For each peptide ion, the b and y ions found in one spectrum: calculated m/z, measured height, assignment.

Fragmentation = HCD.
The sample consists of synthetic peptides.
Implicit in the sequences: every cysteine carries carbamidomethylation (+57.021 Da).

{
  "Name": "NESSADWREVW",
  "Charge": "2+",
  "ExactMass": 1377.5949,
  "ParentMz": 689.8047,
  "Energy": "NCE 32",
  "ions": [[775.389, 999, "y5+"], [1135.517, 879, "y9+"], [244.093, 689, "b2+"], [1048.485, 490, "y8+"], [890.416, 350, "y6+"], [205.097, 330, "y1+"], [961.453, 300, "y7+"], [589.309, 210, "y4+"], [1075.444, 150, "b9+"], [331.125, 140, "b3+"], [1174.512, 100, "b10+"], [304.166, 40, "y2+"], [538.226, 20, "b9++"]]
}

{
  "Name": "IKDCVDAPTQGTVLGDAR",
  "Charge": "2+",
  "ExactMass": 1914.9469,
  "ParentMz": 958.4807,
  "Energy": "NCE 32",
  "ions": [[1114.585, 999, "y11+"], [246.156, 574, "y2+"], [1185.622, 528, "y12+"], [1300.649, 494, "y13+"], [1674.775, 195, "y16+"], [788.426, 149, "y8+"], [802.376, 149, "b7+"], [901.939, 149, "y17++"], [731.339, 126, "b6+"], [357.213, 103, "b3+"], [418.204, 103, "y4+"], [1399.718, 103, "y14+"], [242.186, 92, "b2+"], [616.312, 92, "b5+"], [1559.748, 80, "y15+"], [1017.532, 69, "y10+"], [175.119, 57, "y1+"], [916.485, 57, "y9+"], [1670.805, 57, "b16+"], [630.357, 46, "y6+"], [517.244, 34, "b4+"], [1128.535, 34, "b10+"], [1000.477, 23, "b9+"], [1385.673, 23, "b13+"], [361.183, 11, "y3+"], [557.796, 11, "y11++"], [1286.604, 11, "b12+"], [1498.757, 11, "b14+"]]
}

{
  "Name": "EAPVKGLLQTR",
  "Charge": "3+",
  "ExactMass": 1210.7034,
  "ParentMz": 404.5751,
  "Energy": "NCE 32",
  "ions": [[404.225, 999, "y3+"], [687.415, 609, "y6+"], [408.259, 360, "y7++"], [815.510, 350, "y7+"], [517.309, 340, "y4+"], [276.167, 300, "y2+"], [175.119, 160, "y1+"], [506.319, 160, "y9++"], [457.793, 120, "y8++"], [630.393, 70, "y5+"], [914.578, 70, "y8+"], [201.087, 60, "b2+"], [259.158, 20, "y4++"], [202.616, 10, "y3++"], [541.838, 10, "y10++"]]
}

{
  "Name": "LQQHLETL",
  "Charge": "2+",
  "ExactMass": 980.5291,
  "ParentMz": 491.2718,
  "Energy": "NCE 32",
  "ions": [[233.150, 999, "y2+"], [132.102, 819, "y1+"], [749.394, 659, "b6+"], [507.267, 549, "b4+"], [850.442, 440, "b7+"], [242.150, 430, "b2+"], [620.352, 390, "b5+"], [612.335, 180, "y5+"], [375.201, 170, "b6++"], [740.394, 160, "y6+"], [868.452, 160, "y7+"], [370.208, 120, "b3+"], [425.725, 100, "b7++"], [310.679, 60, "b5++"], [254.137, 40, "b4++"], [434.730, 40, "y7++"]]
}

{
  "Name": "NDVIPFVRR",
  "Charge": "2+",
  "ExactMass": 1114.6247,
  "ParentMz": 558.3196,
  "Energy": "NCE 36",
  "ions": [[329.146, 999, "b3+"], [230.077, 989, "b2+"], [674.410, 939, "y5+"], [337.708, 799, "y5++"], [175.119, 470, "y1+"], [443.785, 410, "y7++"], [394.250, 150, "y6++"], [501.298, 140, "y8++"], [787.494, 130, "y6+"], [577.357, 50, "y4+"], [331.220, 30, "y2+"], [430.288, 30, "y3+"], [442.230, 30, "b4+"], [941.520, 30, "b8+"], [886.562, 20, "y7+"]]
}